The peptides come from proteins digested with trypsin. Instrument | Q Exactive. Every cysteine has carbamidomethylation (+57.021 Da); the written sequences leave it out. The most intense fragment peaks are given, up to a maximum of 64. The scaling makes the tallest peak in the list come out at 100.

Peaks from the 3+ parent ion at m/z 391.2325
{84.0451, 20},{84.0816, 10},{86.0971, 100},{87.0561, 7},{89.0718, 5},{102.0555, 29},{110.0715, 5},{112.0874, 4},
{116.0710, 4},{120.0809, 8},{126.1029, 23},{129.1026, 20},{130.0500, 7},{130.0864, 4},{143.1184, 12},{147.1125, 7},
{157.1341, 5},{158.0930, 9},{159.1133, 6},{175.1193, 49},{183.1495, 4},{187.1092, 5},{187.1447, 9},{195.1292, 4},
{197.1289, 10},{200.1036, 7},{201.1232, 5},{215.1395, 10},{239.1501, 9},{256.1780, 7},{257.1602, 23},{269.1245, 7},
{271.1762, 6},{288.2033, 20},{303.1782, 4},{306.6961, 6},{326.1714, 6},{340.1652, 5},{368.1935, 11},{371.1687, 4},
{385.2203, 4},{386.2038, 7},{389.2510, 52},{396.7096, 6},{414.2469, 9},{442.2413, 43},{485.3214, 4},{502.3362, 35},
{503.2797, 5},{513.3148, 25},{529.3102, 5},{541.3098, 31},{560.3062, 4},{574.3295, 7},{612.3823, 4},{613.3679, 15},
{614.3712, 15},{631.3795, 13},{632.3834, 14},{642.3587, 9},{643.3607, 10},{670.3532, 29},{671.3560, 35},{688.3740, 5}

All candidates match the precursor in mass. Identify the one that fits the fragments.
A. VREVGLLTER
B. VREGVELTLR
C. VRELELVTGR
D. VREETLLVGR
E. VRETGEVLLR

VREGVELTLR, choice B. The b and y ions that match come to 5 for A, 11 for B, 3 for C, 3 for D and 5 for E.

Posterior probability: 99%
Assigned peaks:
84.0451 E-H2O immonium
86.0971 L/I immonium
102.0555 E immonium
112.0874 R-NH3 immonium
120.0809 b2-NH3++
158.0930 y1-NH3
175.1193 y1
187.1447 internal LT-CO
195.1292 y3++
197.1289 internal LT-H2O
215.1395 internal LT
239.1501 b2-NH3
256.1780 b2
271.1762 y2-NH3
288.2033 y2
368.1935 b3-NH3
385.2203 b3
389.2510 y3
414.2469 a4
442.2413 b4
502.3362 y4
513.3148 a5
541.3098 b5
613.3679 y5-H2O
631.3795 y5
642.3587 a6
670.3532 b6